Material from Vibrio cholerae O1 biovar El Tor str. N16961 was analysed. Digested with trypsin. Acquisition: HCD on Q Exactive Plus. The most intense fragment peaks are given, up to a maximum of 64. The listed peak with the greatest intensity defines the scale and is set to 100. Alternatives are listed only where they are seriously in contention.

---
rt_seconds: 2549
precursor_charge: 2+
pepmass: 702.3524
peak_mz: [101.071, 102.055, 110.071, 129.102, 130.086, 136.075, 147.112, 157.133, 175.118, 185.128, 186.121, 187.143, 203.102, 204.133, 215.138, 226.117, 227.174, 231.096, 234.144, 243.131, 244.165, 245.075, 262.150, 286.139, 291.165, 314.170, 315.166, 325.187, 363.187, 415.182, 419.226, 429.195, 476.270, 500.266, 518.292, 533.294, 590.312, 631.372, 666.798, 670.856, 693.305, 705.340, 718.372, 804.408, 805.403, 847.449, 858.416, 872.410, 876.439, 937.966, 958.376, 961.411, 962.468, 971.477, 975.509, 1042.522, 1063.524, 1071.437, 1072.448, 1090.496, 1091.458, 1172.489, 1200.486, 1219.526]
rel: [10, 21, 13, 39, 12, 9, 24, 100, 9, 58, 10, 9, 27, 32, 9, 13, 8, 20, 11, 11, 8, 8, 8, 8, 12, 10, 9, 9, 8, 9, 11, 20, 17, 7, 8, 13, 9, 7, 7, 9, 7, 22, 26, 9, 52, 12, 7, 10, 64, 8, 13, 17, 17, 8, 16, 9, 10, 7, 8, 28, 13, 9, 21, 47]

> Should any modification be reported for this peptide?
No, none.

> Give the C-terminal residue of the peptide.
It is lysine (K).

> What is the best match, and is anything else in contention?
AIEDVASGQGDLTK
Probability: 99%

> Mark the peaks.
immonium Q = 101.071, immonium E = 102.055, y1-H2O = 129.102, y1-NH3 = 130.086, y1 = 147.112, a2 = 157.133, b2 = 185.128, int(DVA) = 286.139, b3 = 314.170, int(VASG) = 315.166, int(EDVA) = 415.182, b4 = 429.195, y4 = 476.270, y5 = 533.294, y7 = 718.372, y8 = 805.403, y9 = 876.439, y10 = 975.509

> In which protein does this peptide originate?
Methyl-accepting chemotaxis protein (VC_2161, Q9KQ43), residues 304 to 317.

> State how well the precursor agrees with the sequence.
The calculated m/z comes out at 702.3543, for an error of -2.7 ppm.